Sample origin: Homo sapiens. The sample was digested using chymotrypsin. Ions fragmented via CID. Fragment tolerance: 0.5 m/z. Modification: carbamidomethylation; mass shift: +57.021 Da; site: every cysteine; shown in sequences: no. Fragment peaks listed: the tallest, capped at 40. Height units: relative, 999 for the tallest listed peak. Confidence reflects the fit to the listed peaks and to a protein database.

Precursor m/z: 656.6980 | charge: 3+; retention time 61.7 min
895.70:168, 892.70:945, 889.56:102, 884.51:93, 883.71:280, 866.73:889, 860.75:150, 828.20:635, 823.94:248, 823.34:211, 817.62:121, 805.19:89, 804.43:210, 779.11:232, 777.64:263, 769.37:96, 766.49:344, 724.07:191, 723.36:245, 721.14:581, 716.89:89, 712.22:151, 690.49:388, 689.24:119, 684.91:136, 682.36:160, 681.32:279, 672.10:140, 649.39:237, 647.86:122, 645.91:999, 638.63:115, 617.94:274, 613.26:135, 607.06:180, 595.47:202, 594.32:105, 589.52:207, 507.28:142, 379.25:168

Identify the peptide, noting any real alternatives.
ALETIEVSKIDGSHRTVL (99%)

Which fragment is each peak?
769.37	y7
607.06	y11(2+)
721.14	y13(2+)
777.64	y14(2+)
828.20	y15(2+)
892.70	y16(2+)
712.22	y6 or y13-H2O(2+)

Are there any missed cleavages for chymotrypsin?
1 in total, after L2.

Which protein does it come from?
Low-density lipoprotein receptor-related protein 2 (LRP2, P98164), residues 1529 to 1546.

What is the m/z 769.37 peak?
The ion observed at m/z 769.37 is y7. It represents the last 7 residues (GSHRTVL), charge 1+.